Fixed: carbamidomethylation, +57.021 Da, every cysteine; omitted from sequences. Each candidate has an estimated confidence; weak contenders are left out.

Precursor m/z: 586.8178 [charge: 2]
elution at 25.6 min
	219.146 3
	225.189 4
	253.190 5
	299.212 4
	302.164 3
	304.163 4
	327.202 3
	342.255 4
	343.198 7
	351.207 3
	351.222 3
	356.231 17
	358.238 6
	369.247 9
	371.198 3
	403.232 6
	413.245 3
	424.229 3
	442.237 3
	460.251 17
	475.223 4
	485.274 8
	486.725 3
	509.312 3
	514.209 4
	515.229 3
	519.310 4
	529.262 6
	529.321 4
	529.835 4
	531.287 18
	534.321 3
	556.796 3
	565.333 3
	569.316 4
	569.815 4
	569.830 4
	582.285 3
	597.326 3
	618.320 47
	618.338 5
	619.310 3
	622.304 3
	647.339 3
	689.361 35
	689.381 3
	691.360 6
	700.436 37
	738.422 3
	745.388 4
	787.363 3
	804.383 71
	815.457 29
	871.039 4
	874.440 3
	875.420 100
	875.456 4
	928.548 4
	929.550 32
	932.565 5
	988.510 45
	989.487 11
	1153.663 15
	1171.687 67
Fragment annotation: y2 +ER 304.16; y3 +V 403.23; y4 +G 460.25; y5 +A 531.29; y6 +S 618.32; y7 +A 689.36; y8 +D 804.38; y9 +A 875.42; y10 +L 988.51; b4 369.25; y4-H2O 442.24; y8-NH3 787.36
Assignment: ALLADASAGVER (prob. 0.99)
Chemical formula: C49H85N15O18 | Error: +1.1 ppm | Cleavages seen: 9 of 11 | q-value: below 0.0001 | Protein: Biopolymer transport protein ExbB (exbB, Q57BL1) | Residues the ladder does not order: A1-L2, E11-R12
Probably co-isolated: NKIDPTLTLR, 2+, precursor 585.85. Ions: b3 356.23; y6 700.44; y7 815.46; y8 928.55

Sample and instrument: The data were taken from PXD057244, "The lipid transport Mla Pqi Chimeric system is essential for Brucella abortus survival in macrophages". This one is from Brucella abortus. Sample details: material: cell lysate; extract: Strep-tag affinity pull-down of MpcA (MagStrep XT beads). Cleavage enzyme: trypsin. These spectra were measured on timsTOF Pro.